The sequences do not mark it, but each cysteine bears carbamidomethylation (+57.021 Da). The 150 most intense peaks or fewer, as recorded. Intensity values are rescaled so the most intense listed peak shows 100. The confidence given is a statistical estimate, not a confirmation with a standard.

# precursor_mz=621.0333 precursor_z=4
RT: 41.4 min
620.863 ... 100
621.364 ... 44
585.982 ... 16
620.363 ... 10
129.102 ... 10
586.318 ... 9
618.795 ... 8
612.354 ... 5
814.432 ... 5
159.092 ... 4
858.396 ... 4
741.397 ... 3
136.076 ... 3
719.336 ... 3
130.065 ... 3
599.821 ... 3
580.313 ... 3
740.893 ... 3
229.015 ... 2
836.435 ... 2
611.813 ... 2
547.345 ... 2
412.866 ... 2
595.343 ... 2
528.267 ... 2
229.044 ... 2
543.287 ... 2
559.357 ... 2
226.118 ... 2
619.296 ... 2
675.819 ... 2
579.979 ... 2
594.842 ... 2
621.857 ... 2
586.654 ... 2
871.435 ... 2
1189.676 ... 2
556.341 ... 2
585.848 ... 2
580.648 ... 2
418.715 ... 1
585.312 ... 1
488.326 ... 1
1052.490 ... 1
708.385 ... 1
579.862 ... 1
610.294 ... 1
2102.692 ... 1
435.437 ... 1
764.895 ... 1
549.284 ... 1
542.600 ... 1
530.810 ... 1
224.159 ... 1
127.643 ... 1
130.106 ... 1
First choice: KTTPEADDWSNPSSEPRDASKY
Match confidence: 0.90
Lower-ranked matches: none in contention
Mods: none
Molecular formula: C105H157N29O41
Monoisotopic mass: 2480.1092 Da
Error: -2.0 ppm
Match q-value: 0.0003
Protein match: [Pyruvate dehydrogenase (acetyl-transferring)] kinase isozyme 3, mitochondrial (PDK3, Q15120)
Location: 381-402
Precursor neutral mass: 2480.104 Da
Explained peaks: 136.08 Y immonium; 159.09 W immonium; 412.87 y(11)(3+); 418.72 y(7)(2+); 610.29 y(11)-NH3(2+); 618.80 y(11)(2+); 619.30 y(11)(2+) iso1; 675.82 y(12)(2+); 719.34 y(13)(2+); 836.44 y(7); 858.40 b(8); 1052.49 y(9)

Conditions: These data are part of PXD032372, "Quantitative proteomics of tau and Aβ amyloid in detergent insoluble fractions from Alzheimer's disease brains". Origin (species): Homo sapiens. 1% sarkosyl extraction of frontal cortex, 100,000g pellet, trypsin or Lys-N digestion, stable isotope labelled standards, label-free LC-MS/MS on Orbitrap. For digestion, Lys-N was used. Spectra were acquired by HCD fragmentation; the instrument was Orbitrap Eclipse.